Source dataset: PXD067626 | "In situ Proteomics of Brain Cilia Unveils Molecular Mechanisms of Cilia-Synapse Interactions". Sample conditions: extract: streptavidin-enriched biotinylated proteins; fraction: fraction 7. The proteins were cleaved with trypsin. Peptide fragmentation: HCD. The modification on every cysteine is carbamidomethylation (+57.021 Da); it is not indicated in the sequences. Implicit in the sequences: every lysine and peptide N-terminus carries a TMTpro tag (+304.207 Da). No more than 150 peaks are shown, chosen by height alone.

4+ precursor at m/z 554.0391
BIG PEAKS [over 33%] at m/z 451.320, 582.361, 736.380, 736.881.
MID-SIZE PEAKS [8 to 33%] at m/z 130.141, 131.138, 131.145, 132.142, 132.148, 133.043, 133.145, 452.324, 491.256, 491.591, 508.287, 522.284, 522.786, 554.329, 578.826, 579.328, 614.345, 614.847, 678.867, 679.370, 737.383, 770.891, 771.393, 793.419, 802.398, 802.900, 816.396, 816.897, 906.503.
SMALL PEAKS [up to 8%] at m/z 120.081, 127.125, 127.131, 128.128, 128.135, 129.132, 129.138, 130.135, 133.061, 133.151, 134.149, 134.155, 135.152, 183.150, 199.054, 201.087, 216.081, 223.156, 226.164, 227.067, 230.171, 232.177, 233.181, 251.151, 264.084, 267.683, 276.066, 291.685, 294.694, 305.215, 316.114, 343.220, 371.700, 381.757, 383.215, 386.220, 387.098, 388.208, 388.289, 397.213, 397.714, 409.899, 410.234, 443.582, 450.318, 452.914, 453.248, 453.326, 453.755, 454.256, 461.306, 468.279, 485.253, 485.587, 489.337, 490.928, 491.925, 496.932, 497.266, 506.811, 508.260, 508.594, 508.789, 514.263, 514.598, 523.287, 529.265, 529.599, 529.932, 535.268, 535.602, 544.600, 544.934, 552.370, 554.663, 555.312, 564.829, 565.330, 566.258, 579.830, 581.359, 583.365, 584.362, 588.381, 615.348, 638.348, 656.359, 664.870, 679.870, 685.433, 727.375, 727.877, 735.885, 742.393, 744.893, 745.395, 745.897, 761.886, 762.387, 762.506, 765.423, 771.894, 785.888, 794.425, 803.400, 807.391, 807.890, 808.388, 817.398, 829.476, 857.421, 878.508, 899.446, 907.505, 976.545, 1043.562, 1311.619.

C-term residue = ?
Lysine (K)

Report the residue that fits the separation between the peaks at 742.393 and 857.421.
With a residue mass of 115.027, aspartate (D) matches the gap of 115.028.

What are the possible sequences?
YSTHLHLAEDCMK, very high, 99%

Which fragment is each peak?
tag reporter (127.13), tag reporter (127.13), tag reporter (128.13), tag reporter (128.14), tag reporter (129.13), tag reporter (129.14), tag reporter (130.14), tag reporter (130.14), tag reporter (131.14), tag reporter (131.15), tag reporter (132.14), tag reporter (132.15), C(cam) immonium (133.04), tag reporter (133.15), tag reporter (133.15), tag reporter (134.15), tag reporter (134.16), tag reporter (135.15), internal AE (201.09), internal HL-CO (223.16), y1++ (226.16), internal HL (251.15), internal DC (276.07), y2++ (291.69), whole tag (305.22), internal AED (316.11), y3++ (371.70), b7+++ (386.22), b4-H2O++ (388.21), b4++ (397.21), b4++ M+1 (397.71), b8+++ (409.90), b8+++ M+1 (410.23), y1 (451.32), y1 M+1 (452.32), b9+++ (452.91), b9+++ M+1 (453.25), y1 M+2 (453.33), b5++ (453.76), b5++ M+1 (454.26), b1 (468.28), b10+++ (491.26), b10+++ M+1 (491.59), b10+++ M+2 (491.93), b6++ (522.28), b6++ M+1 (522.79), b6++ M+2 (523.29), b11+++ (544.60), b11+++ M+1 (544.93), b7++ (578.83), b7++ M+1 (579.33), b7++ M+2 (579.83), y2 (582.36), y2 M+1 (583.37), b8++ (614.35), b8++ M+1 (614.85), b8++ M+2 (615.35), b3-H2O (638.35), b3 (656.36), b9++ (678.87), b9++ M+1 (679.37), b9++ M+2 (679.87), b10-H2O++ (727.38), b10-H2O++ M+1 (727.88), b10++ (736.38), b10++ M+1 (736.88), b10++ M+2 (737.38), y3 (742.39), a4 (765.42), y10-NH3++ (770.89), y10-NH3++ M+1 (771.39), y10-NH3++ M+2 (771.89), b4 (793.42), b4 M+1 (794.43), b11-H2O++ (807.39), b11-H2O++ M+1 (807.89), b11-H2O++ M+2 (808.39), b11++ (816.40), b11++ M+1 (816.90), b11++ M+2 (817.40), y4 (857.42), a5 (878.51), b5 (906.50), b5 M+1 (907.51), b6 (1043.56)

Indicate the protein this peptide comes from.
Syntaxin-binding protein 1 (Stxbp1, O08599), residues 344 to 356.

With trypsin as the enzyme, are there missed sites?
Count: 0.

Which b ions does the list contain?
b1, b3, b4, b5, b6, b7, b8, b9, b10 and b11.